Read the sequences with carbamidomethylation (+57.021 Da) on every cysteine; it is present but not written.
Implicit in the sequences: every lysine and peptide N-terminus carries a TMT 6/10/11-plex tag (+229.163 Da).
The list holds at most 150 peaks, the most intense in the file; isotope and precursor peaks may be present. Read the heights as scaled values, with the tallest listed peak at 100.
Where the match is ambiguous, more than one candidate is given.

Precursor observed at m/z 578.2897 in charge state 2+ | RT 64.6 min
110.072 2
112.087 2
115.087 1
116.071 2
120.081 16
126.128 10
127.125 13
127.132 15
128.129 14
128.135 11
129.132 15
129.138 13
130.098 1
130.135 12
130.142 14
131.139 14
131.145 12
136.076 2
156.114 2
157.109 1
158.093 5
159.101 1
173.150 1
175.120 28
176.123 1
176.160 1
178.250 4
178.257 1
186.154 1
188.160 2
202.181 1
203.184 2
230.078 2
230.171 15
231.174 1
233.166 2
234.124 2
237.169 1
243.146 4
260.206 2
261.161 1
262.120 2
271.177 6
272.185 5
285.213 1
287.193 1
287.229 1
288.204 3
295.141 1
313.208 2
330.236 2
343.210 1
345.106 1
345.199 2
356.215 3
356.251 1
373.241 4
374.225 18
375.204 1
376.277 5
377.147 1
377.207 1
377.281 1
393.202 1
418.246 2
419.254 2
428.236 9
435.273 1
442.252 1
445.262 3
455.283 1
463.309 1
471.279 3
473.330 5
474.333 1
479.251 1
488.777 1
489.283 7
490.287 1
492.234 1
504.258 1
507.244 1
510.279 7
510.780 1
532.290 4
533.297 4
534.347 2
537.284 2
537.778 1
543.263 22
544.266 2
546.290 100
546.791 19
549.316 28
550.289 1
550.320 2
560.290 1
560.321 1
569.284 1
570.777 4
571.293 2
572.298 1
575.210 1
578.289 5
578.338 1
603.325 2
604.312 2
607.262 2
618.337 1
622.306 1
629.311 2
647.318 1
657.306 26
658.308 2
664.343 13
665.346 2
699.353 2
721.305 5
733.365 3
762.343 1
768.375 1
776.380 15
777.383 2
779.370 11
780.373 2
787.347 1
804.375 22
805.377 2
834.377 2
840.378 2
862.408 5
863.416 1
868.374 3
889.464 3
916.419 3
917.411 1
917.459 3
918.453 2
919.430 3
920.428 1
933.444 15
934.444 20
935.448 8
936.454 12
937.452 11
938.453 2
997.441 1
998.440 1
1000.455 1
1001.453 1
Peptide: M[Oxidation]DDNFIR
Match probability: 0.99
Other contenders: none
Modified residues: oxidation on M1 | Elemental formula: C46[13C]4H79N12[15N]O16S | Bond coverage: 6 of 6 | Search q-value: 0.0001 | Source protein: Transcriptional regulator, XRE family (Dhaf_2022, B8FRE4) | Position in protein: 1-7 | Species: Desulfitobacterium hafniense | Neutral mass: 1154.565 Da
Ion assignments: 112.087 immonium R-NH3; 120.081 immonium F; 126.128 tag reporter; 127.125 tag reporter; 127.132 tag reporter; 128.129 tag reporter; 128.135 tag reporter; 129.132 tag reporter; 129.138 tag reporter; 130.135 tag reporter; 130.142 tag reporter; 131.139 tag reporter; 131.145 tag reporter; 157.109 y1-H2O+; 158.093 y1-NH3+; 175.120 y1+; 176.123 y1+ iso1; 230.171 tag ion; 231.174 tag ion iso1; 271.177 y2-NH3+; 288.204 y2+; 345.106 internal DDN; 375.204 internal NFI; 377.147 internal DNF; 377.207 b1+; 418.246 y3-NH3+; 428.236 b2-CH4SO+; 435.273 y3+; 492.234 b2+; 532.290 y4-NH3+; 543.263 b3-CH4SO+; 544.266 b3-CH4SO+ iso1; 546.290 parent-CH4SO++; 546.791 parent-CH4SO++ iso1; 549.316 y4+; 550.320 y4+ iso1; 569.284 parent-H2O++; 578.289 parent++; 607.262 b3+; 647.318 y5-NH3+; 657.306 b4-CH4SO+; 658.308 b4-CH4SO+ iso1; 664.343 y5+; 665.346 y5+ iso1; 721.305 b4+; 762.343 y6-NH3+; 779.370 y6+; 780.373 y6+ iso1; 804.375 b5-CH4SO+; 805.377 b5-CH4SO+ iso1; 840.378 a5+; 868.374 b5+; 917.459 b6-CH4SO+

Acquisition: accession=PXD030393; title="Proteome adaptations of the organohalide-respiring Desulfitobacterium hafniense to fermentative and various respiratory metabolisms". Species: Desulfitobacterium hafniense DCB-2. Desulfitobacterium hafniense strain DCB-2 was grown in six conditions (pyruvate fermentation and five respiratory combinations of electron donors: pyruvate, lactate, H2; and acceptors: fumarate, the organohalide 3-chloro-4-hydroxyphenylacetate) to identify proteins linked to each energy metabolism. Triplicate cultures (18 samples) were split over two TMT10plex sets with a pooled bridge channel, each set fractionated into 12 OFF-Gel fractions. Sample conditions: strain: DCB-2; material: cells; extract: OFF-Gel peptide fraction; fraction: 01. The protease here was trypsin. Data were collected with HCD fragmentation on Orbitrap Fusion Lumos.